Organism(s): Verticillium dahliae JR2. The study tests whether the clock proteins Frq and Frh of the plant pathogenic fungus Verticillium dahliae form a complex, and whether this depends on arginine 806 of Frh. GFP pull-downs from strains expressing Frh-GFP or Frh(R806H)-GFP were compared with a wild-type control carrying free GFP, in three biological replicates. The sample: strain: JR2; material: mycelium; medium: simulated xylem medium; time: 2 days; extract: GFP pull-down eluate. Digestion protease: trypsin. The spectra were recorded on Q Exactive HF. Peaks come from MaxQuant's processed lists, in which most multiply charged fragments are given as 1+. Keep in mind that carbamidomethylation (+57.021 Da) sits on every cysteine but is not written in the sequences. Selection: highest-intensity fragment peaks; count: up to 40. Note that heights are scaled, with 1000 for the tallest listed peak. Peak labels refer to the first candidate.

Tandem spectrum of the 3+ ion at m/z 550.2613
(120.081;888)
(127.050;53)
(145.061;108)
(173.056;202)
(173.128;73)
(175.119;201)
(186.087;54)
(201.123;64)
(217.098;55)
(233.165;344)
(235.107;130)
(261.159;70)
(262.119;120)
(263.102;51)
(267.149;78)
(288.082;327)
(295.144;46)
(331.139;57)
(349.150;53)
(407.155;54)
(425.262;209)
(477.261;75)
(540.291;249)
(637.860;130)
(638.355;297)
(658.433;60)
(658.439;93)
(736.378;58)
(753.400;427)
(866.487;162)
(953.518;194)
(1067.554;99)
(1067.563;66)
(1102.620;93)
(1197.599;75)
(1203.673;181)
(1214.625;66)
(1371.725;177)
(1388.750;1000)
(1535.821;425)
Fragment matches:
| m/z | ion |
|---|---|
| 175.119 | y1 |
| 425.262 | y3 |
| 540.291 | y4 |
| 753.400 | y6 |
| 866.487 | y7 |
| 953.518 | y8 |
| 477.261 | y8^2 |
| 1067.563 | y9 |
| 1214.625 | y10 |
| 173.056 | b2 |
| 288.082 | b3 |
| 736.378 | y6-NH3 |
| 1197.599 | y10-NH3 |
| 145.061 | a2 |
| 173.128 | internal SL-CO |
| 201.123 | internal SL |
| 235.107 | internal DF-CO |
| 262.119 | internal FN |
| 263.102 | internal DF |
| 267.149 | internal FF-CO |
| 295.144 | internal FF |
| 331.139 | internal FNS-H2O |
| 349.150 | internal FNS |
| 120.081 | imm F |
Plausible peptides:
1) N[Deamidated]GDFFNSLNVDHIR, probability 95%
PTMs: deamidation on N1 | Molecular formula: C72H105N21O24 | Error: -1.2 ppm | Explained intensity: 56% | Bonds covered: 10 of 13 | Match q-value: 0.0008